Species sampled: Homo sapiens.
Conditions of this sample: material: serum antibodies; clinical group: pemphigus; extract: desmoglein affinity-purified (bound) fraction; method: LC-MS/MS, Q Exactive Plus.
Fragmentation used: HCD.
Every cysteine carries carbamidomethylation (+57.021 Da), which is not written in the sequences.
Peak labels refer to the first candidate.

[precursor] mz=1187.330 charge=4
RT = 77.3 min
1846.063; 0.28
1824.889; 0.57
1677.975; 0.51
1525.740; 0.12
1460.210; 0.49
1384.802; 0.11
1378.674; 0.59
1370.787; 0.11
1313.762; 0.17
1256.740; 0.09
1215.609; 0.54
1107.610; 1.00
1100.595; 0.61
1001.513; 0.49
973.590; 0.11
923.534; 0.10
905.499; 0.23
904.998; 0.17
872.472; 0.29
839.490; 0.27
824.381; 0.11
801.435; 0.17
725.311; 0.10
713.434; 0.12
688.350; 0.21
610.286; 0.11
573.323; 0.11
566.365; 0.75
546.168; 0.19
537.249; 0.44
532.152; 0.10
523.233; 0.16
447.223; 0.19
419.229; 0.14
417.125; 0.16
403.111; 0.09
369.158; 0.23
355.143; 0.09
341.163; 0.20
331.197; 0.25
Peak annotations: 331.197 -> y3, 573.323 -> y5, 688.350 -> y6, 801.435 -> y7, 872.472 -> y8, 1001.513 -> y9, 1215.609 -> y11, 1378.674 -> y12, 1525.740 -> y13, 1824.889 -> y16, 447.223 -> internal ADLF
Leading candidate: DFSVRNCPRHHFPRHPNVFGFCRADLFYDVEALDLESPK via the M+1 peak
Match confidence: 80%
Could also be: DFSVRNCPRHHFPRHPN[+0.9840]VFGFCRADLFYDVEALDLESPK (5%); other (15%)
Measured neutral mass: 4745.291 Da (M+1 peak)